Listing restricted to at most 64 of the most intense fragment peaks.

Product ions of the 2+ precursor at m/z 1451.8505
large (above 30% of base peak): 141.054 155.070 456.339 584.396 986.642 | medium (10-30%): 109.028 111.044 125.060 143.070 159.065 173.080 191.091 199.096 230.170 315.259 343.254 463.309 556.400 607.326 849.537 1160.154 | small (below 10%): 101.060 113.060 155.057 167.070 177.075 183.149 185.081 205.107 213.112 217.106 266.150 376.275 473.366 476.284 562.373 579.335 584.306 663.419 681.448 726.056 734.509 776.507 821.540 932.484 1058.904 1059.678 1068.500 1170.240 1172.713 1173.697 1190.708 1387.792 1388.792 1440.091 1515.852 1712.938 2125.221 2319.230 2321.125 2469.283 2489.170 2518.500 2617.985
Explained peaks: y1 = 376.28 | y2 = 463.31 | y3 = 562.37 | y4 = 663.42 | y5 = 776.51 | y7 = 986.64 | y8 = 1172.71 | y10 = 1387.79 | y17 = 2125.22 | y19(2+) = 1160.15 | b1 = 343.25 | b2 = 456.34 | b3 = 584.40 | b4 = 681.45 | b6 = 849.54 | b8 = 1059.68 | b9 = 1190.71 | b12 = 1515.85 | b9-NH3 = 1173.70 | b14-H2O = 1712.94 | a1 = 315.26 | a3 = 556.40 | a6 = 821.54 | internal-PPA = 266.15 | internal-PPAPI = 476.28 | internal-PPAPIM = 607.33 | cleaved tag = 230.17 | y10 isotope = 1388.79
Sequence: (tmt)-LLQPPAPIMPLDTNWPLLTVSK(tmt) (prob. 99%)
Elemental formula: C131[13C]8H226N28[15N]2O34S | Monoisotopic mass: 2901.6808 Da | Matched intensity: 53% | Species: Homo sapiens | Precursor neutral mass: 2901.686 Da | Residues the ladder does not order: P7-I8, P10-D12, T13-N14, P16-L17

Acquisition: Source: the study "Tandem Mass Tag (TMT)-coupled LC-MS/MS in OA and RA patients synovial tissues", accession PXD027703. The biological source of the sample is Homo sapiens. Digest: trypsin. The instrument in this experiment was Q Exactive; ions were fragmented by HCD.